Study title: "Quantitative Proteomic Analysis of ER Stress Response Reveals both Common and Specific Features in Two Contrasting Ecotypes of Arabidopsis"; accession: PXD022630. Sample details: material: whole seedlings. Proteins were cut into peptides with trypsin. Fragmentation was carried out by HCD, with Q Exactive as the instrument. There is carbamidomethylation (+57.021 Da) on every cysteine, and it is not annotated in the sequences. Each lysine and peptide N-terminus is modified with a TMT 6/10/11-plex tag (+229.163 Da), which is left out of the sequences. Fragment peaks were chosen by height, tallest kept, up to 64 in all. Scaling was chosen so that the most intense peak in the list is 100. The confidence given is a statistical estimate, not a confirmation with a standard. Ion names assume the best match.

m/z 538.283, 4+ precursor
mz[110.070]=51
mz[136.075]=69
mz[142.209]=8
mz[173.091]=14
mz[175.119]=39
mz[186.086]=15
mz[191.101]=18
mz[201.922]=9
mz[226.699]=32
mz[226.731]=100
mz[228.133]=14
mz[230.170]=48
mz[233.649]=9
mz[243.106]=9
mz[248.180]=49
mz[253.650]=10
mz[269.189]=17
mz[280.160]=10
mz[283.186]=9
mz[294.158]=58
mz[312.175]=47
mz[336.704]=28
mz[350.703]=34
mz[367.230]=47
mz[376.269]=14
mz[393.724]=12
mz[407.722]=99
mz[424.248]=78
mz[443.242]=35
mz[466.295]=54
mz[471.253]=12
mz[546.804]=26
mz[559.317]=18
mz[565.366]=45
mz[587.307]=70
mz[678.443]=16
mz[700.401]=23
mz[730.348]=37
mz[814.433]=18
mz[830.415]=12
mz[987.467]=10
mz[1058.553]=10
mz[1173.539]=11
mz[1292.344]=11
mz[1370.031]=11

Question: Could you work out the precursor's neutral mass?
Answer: In daltons, 2149.103, from (m/z − 1.00728) × 4.

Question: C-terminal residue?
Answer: Arginine, written R.

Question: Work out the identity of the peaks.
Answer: 175.119 = y1 +R; 312.175 = y2 +H; 730.348 = y6; 987.467 = y9 +SAV; 1173.539 = y11 +DA; 367.230 = b1 +H; 466.295 = b2 +V; 233.649 = b2(2+); 565.366 = b3 +V; 283.186 = b3(2+); 678.443 = b4 +L; 546.804 = b9(2+); 228.133 = internal LGG; 243.106 = internal GGQ; 110.070 = imm H; 230.170 = tag ion

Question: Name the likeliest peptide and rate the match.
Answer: {"HVVLGGGQDASAVTTTDHR": "99%"}

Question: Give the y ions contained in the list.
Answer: y1, y2, y6, y9 and y11.

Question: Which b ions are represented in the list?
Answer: b1, b2, b3, b4 and b9.